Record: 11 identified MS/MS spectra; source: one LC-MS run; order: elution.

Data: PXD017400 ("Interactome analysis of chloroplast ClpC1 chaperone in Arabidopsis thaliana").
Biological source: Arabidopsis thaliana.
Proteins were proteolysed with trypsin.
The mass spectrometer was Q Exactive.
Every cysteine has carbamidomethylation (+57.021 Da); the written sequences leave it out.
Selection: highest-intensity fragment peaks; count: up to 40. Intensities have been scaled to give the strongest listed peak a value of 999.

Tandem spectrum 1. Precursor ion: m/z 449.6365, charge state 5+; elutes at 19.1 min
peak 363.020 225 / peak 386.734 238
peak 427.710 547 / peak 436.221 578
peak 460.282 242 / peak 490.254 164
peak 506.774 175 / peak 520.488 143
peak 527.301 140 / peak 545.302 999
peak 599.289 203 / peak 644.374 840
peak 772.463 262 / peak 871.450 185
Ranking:
1) KKYQAHDPDNQFKVGDVVR (0.90)
Explained intensity: 81%; Neutral mass: 2243.146 Da; Residues the ladder does not order: K1-D7, P8-N10, Q11-F12, G15-R19
Peaks accounted for: 386.73 = y7++; 427.71 = b7-NH3++; 436.22 = b7++; 527.30 = y5-H2O; 545.30 = y5; 599.29 = b10++; 644.37 = y6; 772.46 = y7; 871.45 = b7

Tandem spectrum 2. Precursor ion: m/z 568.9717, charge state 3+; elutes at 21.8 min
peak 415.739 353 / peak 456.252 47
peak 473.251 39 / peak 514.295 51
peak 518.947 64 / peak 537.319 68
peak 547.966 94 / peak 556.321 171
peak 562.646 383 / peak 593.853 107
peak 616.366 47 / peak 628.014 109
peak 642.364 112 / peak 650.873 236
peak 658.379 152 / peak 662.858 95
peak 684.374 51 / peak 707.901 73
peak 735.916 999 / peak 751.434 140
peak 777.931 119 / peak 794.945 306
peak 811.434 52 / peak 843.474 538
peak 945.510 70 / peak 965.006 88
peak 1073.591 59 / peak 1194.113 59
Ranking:
1) SM(ox)GINLKDARVEVEK (0.90)
Explained intensity: 43%; Neutral mass: 1703.893 Da; Residues the ladder does not order: S1-M2, G3-I4, A9-K15
Peaks accounted for: 415.74 = y7++; 473.25 = y8++; 593.85 = y10++; 642.36 = y11-NH3++; 650.87 = y11++; 735.92 = y13++; 811.43 = b8-CH4SO; 945.51 = y8; 1073.59 = y9

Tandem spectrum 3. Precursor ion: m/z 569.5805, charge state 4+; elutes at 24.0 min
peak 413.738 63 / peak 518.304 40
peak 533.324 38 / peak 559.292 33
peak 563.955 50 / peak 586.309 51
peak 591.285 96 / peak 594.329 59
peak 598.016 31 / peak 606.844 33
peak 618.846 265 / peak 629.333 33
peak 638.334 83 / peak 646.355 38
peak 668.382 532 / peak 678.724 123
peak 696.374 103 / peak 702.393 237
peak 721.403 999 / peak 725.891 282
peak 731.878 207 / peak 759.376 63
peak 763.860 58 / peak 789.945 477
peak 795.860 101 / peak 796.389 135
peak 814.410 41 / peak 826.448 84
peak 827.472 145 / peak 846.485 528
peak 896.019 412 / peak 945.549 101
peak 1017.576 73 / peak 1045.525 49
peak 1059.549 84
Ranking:
1) IGAGSVVLKDVPPRTTAVGNPAR (0.90)
Explained intensity: 70%; Neutral mass: 2274.293 Da; Residues the ladder does not order: G4-S5, P12-R23
Peaks accounted for: 618.85 = y12++; 668.38 = y13++; 678.72 = y20+++; 702.39 = y21+++; 721.40 = y22+++; 725.89 = y14++; 789.95 = y15++; 846.49 = y16++; 896.02 = y17++; 945.55 = y18++; 1017.58 = y20++

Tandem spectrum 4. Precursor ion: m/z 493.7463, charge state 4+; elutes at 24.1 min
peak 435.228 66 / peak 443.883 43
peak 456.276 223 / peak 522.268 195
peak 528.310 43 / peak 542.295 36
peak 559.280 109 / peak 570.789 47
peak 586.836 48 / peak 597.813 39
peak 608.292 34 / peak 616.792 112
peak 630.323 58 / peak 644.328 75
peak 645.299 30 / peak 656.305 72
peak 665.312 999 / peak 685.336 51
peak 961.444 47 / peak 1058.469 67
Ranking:
1) TKLNADPDREFYSYPR (0.99)
Explained intensity: 79%; Neutral mass: 1970.956 Da; Residues the ladder does not order: T1-A5, Y14-R16
Peaks accounted for: 435.23 = y3; 443.88 = y10+++; 522.27 = y4; 528.31 = b5; 559.28 = y8++; 570.79 = b10++; 616.79 = y9++; 644.33 = b11++; 645.30 = int. PDREF; 656.31 = y10-H2O++; 665.31 = y10++; 685.34 = y5; 961.44 = y7

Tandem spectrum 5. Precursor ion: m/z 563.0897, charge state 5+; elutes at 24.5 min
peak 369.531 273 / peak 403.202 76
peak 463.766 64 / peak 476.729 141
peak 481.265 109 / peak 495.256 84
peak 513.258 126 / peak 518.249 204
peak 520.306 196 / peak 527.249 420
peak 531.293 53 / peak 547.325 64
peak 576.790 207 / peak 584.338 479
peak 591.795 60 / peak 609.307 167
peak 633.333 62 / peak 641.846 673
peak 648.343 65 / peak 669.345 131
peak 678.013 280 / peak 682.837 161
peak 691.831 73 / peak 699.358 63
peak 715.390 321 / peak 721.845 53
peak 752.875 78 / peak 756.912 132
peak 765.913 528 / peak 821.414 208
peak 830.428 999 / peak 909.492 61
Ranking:
1) RHSGRPGGM(ox)TVETFDQLQQRIPER (0.85)
Explained intensity: 75%; Protein: Large ribosomal subunit protein uL13c (RPL13, Q9SYL9); Neutral mass: 2810.412 Da; Residues the ladder does not order: R1-M9, Q18-R24
Peaks accounted for: 463.77 = y7++; 476.73 = b9++; 518.25 = b10-H2O++; 520.31 = y8++; 527.25 = b10++; 576.79 = b11++; 584.34 = y9++; 633.33 = y10-NH3++; 641.85 = y10++; 682.84 = b13-H2O++; 691.83 = b13++; 715.39 = y11++; 756.91 = y12-H2O++; 765.91 = y12++; 821.41 = y13-H2O++; 830.43 = y13++; 909.49 = y7-NH3

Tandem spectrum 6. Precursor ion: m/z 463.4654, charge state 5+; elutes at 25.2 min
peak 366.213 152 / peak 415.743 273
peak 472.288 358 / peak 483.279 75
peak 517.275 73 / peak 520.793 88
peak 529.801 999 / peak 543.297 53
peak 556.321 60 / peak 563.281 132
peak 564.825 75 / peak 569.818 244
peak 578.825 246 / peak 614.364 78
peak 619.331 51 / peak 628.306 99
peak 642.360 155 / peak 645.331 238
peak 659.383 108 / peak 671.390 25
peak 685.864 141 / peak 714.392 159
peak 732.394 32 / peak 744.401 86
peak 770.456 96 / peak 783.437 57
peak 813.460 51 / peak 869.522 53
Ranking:
1) VERGTVKVGETVDLVGLRETR (0.90)
Explained intensity: 75%; Neutral mass: 2312.291 Da; Residues the ladder does not order: V1-T5, G9-T11, G16-R21
Peaks accounted for: 366.21 = y6++; 415.74 = y7++; 472.29 = y8++; 520.79 = y9-H2O++; 529.80 = y9++; 543.30 = b5; 569.82 = b11-H2O++; 578.83 = b11++; 614.36 = a6; 642.36 = b6; 685.86 = b13++; 714.39 = y6-NH3; 770.46 = b7; 783.44 = b15-NH3++; 813.46 = y7-NH3; 869.52 = b8

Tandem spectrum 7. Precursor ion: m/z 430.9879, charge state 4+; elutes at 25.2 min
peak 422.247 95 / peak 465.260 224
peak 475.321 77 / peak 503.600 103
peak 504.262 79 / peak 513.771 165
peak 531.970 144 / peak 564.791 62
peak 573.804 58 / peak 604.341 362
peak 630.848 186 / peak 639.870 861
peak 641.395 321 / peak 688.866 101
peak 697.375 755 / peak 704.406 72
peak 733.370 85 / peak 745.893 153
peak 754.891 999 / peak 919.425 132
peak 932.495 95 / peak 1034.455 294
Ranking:
1) LVDDASRFLNDKVTK (0.90)
Explained intensity: 72%; Neutral mass: 1719.922 Da; Residues the ladder does not order: L1-V2, S6-L9, N10-D11, K12-K15
Peaks accounted for: 465.26 = y12+++; 475.32 = y4; 503.60 = y13+++; 604.34 = y10++; 630.85 = y11-H2O++; 639.87 = y11++; 688.87 = y12-NH3++; 697.38 = y12++; 704.41 = y6; 745.89 = y13-H2O++; 754.89 = y13++

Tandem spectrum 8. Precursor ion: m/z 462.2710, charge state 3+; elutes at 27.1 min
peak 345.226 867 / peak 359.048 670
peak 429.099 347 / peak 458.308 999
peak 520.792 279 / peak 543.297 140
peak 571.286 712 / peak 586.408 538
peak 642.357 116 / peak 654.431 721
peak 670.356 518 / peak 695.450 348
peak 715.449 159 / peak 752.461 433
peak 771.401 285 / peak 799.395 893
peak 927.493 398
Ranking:
1) DARVEVEKIIGR (0.90)
Explained intensity: 68%; Neutral mass: 1383.791 Da; Residues the ladder does not order: D1-E5, I10-R12
Peaks accounted for: 345.23 = y3; 458.31 = y4; 520.79 = b9++; 571.29 = b5; 586.41 = y5; 642.36 = a6; 670.36 = b6; 715.45 = y6; 771.40 = a7; 799.40 = b7; 927.49 = b8

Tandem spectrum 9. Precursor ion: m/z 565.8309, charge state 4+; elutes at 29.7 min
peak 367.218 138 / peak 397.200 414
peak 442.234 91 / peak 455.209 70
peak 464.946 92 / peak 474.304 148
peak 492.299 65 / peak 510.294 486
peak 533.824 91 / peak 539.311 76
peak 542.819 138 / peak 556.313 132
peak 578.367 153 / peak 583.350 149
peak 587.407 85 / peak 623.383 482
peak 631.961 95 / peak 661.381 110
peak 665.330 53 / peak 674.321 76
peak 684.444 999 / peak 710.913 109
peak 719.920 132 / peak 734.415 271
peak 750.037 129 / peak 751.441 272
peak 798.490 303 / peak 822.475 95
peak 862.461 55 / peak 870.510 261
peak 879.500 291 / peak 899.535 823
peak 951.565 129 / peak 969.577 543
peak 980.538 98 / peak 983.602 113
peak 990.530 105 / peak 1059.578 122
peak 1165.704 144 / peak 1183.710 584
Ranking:
1) TIGKNKIDITVPTGAQIIYSK (0.99)
Explained intensity: 48%; Protein: 20 kDa chaperonin, chloroplastic (CPN20, O65282); Neutral mass: 2259.294 Da; Residues the ladder does not order: T1-D8, I18-K21
Peaks accounted for: 367.22 = y6-H2O++; 492.30 = b9++; 510.29 = y4; 533.82 = b10-H2O++; 539.31 = y10++; 542.82 = b10++; 583.35 = b11-H2O++; 623.38 = y5; 710.91 = b14-H2O++; 719.92 = b14++; 734.42 = y6-NH3; 751.44 = y6; 822.48 = y7; 862.46 = y8-NH3; 870.51 = b8; 879.50 = y8; 980.54 = y9; 983.60 = b9; 1059.58 = y10-H2O; 1165.70 = b11-H2O; 1183.71 = b11

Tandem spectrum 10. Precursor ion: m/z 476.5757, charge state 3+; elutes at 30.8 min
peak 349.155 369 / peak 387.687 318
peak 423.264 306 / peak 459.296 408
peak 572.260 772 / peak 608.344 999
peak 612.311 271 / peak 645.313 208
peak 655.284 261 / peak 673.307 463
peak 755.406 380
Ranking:
1) RDWNTFGQYLK (0.90)
Explained intensity: 74%; Protein: Protein LIGHT-DEPENDENT SHORT HYPOCOTYLS 10 (LSH10, Q9S7R3); Neutral mass: 1426.705 Da; Residues the ladder does not order: R1-N4, G7-Q8, Y9-K11
Peaks accounted for: 349.16 = int. GQY; 423.26 = y3; 572.26 = b4; 608.34 = y5; 645.31 = a5; 673.31 = b5; 755.41 = y6

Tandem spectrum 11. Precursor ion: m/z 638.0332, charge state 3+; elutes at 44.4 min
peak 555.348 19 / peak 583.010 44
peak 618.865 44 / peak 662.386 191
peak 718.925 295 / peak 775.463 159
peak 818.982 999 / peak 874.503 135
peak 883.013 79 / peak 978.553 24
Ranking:
1) FQSIISQLFQYRIIR (0.90)
Explained intensity: 97%; Neutral mass: 1911.078 Da; Residues the ladder does not order: Q7-R15
Peaks accounted for: 618.87 = y9++; 662.39 = y10++; 718.93 = y11++; 775.46 = y12++; 818.98 = y13++; 874.50 = y14-NH3++; 883.01 = y14++; 978.55 = y7-NH3